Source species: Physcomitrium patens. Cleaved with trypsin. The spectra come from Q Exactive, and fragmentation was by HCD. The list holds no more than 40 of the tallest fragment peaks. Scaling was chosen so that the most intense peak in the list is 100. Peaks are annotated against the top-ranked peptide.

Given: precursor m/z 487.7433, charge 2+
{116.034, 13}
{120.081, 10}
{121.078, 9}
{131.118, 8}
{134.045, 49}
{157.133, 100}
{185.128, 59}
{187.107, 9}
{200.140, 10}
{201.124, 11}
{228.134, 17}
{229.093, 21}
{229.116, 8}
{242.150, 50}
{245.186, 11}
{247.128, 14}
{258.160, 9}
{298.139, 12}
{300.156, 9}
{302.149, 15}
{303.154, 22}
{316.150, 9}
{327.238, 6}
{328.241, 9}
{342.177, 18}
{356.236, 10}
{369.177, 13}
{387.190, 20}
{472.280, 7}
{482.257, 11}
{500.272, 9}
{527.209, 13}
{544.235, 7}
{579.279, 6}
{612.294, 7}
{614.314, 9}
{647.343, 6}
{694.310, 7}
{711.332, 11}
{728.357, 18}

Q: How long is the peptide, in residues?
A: 9 residues long.

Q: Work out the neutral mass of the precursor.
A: The m/z less the proton mass (1.00728), all multiplied by 2, is 973.472 Da.

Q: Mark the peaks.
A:
ion	m/z
y1-H2O	116.034
y1	134.045
a2	157.133
b2	185.128
int(LN-CO)	200.140
int(SL)	201.124
int(LN)	228.134
int(NN)	229.093
y2-H2O	229.116
y2	247.128
int(LDS-H2O)	298.139
b3	300.156
int(LDS)	316.150
int(LNN)	342.177
b4-H2O	369.177
b4	387.190
a5	472.280
b5-H2O	482.257
b5	500.272
b6	614.314
b7-NH3	711.332
b7	728.357

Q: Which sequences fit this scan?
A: ALDSLNNLD (confidence 99%)

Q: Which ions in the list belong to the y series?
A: y1 and y2.

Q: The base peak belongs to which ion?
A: Ion a2 is the peak at m/z 157.133: the first 2 residues (AL), charge 1+, minus CO.

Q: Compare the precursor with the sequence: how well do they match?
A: The theoretical m/z is 487.7431, which gives an error of +0.4 ppm.